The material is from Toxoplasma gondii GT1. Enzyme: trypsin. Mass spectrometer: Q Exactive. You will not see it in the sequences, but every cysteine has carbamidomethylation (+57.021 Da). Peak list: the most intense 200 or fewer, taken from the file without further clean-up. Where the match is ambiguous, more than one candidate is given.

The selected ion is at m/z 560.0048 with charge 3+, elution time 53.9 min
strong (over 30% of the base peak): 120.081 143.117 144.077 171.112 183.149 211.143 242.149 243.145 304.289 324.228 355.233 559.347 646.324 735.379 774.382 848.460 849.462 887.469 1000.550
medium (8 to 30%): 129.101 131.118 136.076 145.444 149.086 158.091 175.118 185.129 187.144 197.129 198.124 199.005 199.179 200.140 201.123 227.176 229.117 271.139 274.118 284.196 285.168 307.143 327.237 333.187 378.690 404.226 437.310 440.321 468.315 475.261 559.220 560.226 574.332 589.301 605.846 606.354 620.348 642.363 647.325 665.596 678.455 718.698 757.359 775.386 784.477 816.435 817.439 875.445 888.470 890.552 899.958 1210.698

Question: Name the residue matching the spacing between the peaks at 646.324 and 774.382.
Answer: The spacing of 128.058 matches glutamine (Q), whose residue mass is 128.059.

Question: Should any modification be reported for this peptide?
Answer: No modifications to list.

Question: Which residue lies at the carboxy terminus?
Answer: Arginine (R).

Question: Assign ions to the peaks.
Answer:
y1	175.118
y3	333.187
y4	404.226
y5	475.261
y6	589.301
y7	646.324
y8	774.382
y9	887.469
y10	1000.550
y12	1210.698
y12++	605.846
b2	171.112
b3	242.149
b4	355.233
b5	468.315
b7	678.455
y1-NH3	158.091
y8-NH3	757.359
y8-H2O++	378.690
a2	143.117
a4	327.237
a5	440.321
internal-LP-CO	183.149
internal-LA	185.129
internal-LL-CO	199.179
internal-LP	211.143
internal-LL	227.176
internal-LLP	324.228
internal-LLPL	437.310
y7 13C	647.325
y8 13C	775.386
y9 13C	888.470

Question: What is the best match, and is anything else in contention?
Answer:
1. GLALLPLLLQGNAAGTR | confident, 99%

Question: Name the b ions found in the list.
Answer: b2, b3, b4, b5 and b7.

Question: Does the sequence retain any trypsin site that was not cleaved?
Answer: None.